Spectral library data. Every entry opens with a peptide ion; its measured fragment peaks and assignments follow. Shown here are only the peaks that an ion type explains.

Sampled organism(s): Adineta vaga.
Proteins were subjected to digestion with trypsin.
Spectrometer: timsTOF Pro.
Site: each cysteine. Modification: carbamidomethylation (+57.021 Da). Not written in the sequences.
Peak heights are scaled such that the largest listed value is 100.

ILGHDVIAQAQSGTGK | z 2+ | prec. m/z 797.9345
305.183 10 y3
308.171 4 internal-LGH
310.115 18 internal-GHD
362.205 21 y4
393.262 30 a4
409.183 12 internal-GHDV
421.258 28 b4
423.201 11 internal-LGHD
431.228 4 y5-H2O
449.236 42 y5
465.248 5 internal-HDVI
536.284 48 b5
559.286 4 y6-H2O
560.268 7 y6-NH3
577.295 27 y6
607.356 23 a6
617.339 8 b12^2
630.320 5 y7-H2O
635.354 98 b6
648.333 48 y7
656.338 56 y13^2
675.845 11 y14-H2O^2
684.849 100 y14^2
720.441 12 a7
730.426 4 b7-H2O
732.880 7 y15-NH3^2
741.390 47 y15^2
748.436 60 b7
758.379 5 y8-H2O
759.367 13 y8-NH3
776.392 41 y8
788.929 33 p-H2O^2
789.427 47 p-NH3^2
819.471 32 b8
829.416 5 y9-H2O
830.407 6 y9-NH3
847.426 98 y9
942.499 4 y10-H2O
947.534 22 b9
960.513 64 y10
1018.572 18 b10
1059.578 32 y11
1146.628 9 b11
1147.628 12 b11 M+1
1174.604 41 y12
1233.666 4 b12
1368.688 10 y14
1391.731 4 b14
1392.727 5 b14 M+1
Assignment confidence: 99%

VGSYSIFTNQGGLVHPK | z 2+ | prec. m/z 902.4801
244.131 11 b3
244.168 50 y2
348.193 9 internal-SIF
363.216 12 y3-H2O
381.228 48 y3
389.183 20 b4-H2O
395.158 18 internal-GSYS
476.216 10 b5-H2O
480.297 23 y4
494.231 18 b5
579.316 21 a6
589.300 49 b6-H2O
593.382 19 y5
607.310 37 b6
650.404 16 y6
699.385 22 y13^2
707.423 80 y7
736.369 29 b7-H2O
754.380 14 b7
772.395 11 b15-NH3^2
780.918 14 y14^2
818.460 18 y8-NH3
824.434 18 y15^2
835.482 44 y8
837.418 18 b8-H2O
852.938 13 y16^2
855.431 11 b8
893.468 38 p-H2O^2
893.970 53 p-NH3^2
932.501 9 y9-NH3
949.522 76 y9
1033.544 11 y10-NH3
1050.572 100 y10
1097.532 10 b10
1197.639 88 y11
1310.729 20 y12
1397.758 19 y13
1560.798 10 b15
Assignment confidence: 99%